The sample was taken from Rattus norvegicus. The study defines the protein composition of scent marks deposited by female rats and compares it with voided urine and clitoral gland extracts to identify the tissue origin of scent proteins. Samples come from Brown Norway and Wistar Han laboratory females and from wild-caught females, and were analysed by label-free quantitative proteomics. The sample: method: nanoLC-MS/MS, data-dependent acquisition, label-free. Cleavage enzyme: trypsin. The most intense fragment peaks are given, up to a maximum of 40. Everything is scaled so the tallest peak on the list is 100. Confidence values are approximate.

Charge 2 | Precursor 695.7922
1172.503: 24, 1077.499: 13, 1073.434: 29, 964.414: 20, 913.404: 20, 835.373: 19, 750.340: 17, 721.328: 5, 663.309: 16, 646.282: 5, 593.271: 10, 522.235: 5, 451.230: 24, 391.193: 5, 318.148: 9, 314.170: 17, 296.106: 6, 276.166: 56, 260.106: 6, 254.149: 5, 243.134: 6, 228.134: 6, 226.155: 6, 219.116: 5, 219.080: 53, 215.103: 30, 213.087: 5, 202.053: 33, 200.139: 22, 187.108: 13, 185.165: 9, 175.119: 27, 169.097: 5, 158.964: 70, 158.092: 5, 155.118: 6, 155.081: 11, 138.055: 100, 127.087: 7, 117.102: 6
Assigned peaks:
| m/z | ion |
|---|---|
| 175.119 | y1 |
| 451.230 | y3 |
| 663.309 | y5 |
| 750.340 | y6 |
| 913.404 | y7 |
| 1073.434 | y8 |
| 1172.503 | y9 |
| 219.080 | b2 |
| 318.148 | b3 |
| 158.092 | y1-NH3 |
| 646.282 | y5-NH3 |
| 155.081 | b2-CH4SO |
| 254.149 | b3-CH4SO |
ID: AM[Oxidation]VC[Carbamidomethyl]YSPDFER 99%
PTMs: oxidation on M2 and carbamidomethylation on C4 | Precursor error: +0.4 ppm | Intensity explained: 33% | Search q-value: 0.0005 | Observed mass: 1389.570 Da | Peptide ends: one end was not made by the enzyme